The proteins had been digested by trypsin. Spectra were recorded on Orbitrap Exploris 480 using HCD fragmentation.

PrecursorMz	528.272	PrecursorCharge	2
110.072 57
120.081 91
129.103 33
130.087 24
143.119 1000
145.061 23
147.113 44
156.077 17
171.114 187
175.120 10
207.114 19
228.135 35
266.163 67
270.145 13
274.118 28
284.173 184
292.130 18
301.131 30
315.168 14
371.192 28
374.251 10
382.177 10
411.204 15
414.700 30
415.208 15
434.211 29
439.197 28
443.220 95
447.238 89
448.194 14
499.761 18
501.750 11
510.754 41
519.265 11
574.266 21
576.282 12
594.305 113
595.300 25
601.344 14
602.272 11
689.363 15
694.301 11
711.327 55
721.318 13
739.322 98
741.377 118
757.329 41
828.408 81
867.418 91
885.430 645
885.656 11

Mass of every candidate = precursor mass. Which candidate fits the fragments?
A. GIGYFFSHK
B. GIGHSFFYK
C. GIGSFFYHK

Option: C; peptide: GIGSFFYHK.

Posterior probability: 0.99
Matched peaks:
H immonium	110.072
F immonium	120.081
y1-H2O	129.103
y1-NH3	130.087
a2	143.119
int. GS	145.061
y1	147.113
b2	171.114
b3	228.135
y2-H2O	266.163
int. GSF-H2O	274.118
y2	284.173
int. GSF	292.130
int. YH	301.131
b4	315.168
y5++	371.192
int. SFF	382.177
y7-H2O++	434.211
int. GSFF	439.197
y7++	443.220
y3	447.238
y8++	499.761
parent-H2O++	519.265
y4	594.305
y5	741.377
y6	828.408
y7-H2O	867.418
y7	885.430